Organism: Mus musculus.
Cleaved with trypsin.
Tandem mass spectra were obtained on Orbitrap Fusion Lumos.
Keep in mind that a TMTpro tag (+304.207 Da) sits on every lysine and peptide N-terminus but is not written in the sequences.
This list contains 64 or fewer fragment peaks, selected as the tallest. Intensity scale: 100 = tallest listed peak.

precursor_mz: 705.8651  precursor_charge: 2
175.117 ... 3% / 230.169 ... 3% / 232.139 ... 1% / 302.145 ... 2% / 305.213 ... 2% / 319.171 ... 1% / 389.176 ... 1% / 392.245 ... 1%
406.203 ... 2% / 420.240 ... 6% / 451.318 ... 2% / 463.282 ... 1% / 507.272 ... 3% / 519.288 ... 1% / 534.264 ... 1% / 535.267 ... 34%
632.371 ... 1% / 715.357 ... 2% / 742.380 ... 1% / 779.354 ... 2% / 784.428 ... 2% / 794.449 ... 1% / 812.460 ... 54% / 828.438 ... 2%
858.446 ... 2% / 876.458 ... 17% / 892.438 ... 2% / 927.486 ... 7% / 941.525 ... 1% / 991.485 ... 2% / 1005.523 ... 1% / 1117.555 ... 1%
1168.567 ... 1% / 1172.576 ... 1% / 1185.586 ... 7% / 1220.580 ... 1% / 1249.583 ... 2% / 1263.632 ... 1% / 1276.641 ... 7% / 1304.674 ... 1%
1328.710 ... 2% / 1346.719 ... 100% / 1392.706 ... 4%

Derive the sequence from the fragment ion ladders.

Precursor record: m/z 705.8651 | charge 2+ | neutral mass 1409.716 Da.

y ions: C-terminus first, starting mass water plus a proton (19.018):
y1 175.117: +156.099 = R
y2 232.139: +57.022 = G
y3 319.171: +87.032 = S
y4 406.203: +87.032 = S
y5 519.288: +113.085 = L/I
y6 632.371: +113.083 = L/I
y8 876.458: +244.087 = a gap that may be D + E, or M(+15.99) + P (this step gives no order)
y9 991.485: +115.027 = D
From the last y ion to the whole peptide (MH+): 419.24 = D with the terminal +304.21

From a start of one proton (1.007), the b ions read from the N-terminal end:
b1 420.240: +419.233 = D with the terminal +304.21
b2 535.267: +115.027 = D
b4 779.354: +244.087 = a gap that may be D + E, or M(+15.99) + P (this step gives no order)
b5 892.438: +113.084 = L/I
b6 1005.523: +113.085 = L/I

The steps fix DD[244.087 Da]LLSSGR, where a mass stands for residues that they leave open. Any L could be I.

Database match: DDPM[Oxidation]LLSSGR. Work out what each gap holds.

- PM[Oxidation]: calculated 244.088, observed 244.087
Calculated mass 1409.715 Da; observed 1409.716 Da.

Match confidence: 99%
Identified fragments: 175.12 = y1 | 232.14 = y2 | 302.15 = y3-NH3 | 305.21 = whole tag | 319.17 = y3 | 389.18 = y4-NH3 | 392.25 = a1 | 406.20 = y4 | 420.24 = b1 | 507.27 = a2 | 519.29 = y5 | 535.27 = b2 | 632.37 = y6 | 715.36 = b4-CH4SO | 779.35 = b4 | 812.46 = y8-CH4SO | 828.44 = b5-CH4SO | 858.45 = y8-H2O | 876.46 = y8 | 892.44 = b5 | 927.49 = y9-CH4SO | 941.53 = b6-CH4SO | 991.49 = y9 | 1005.52 = b6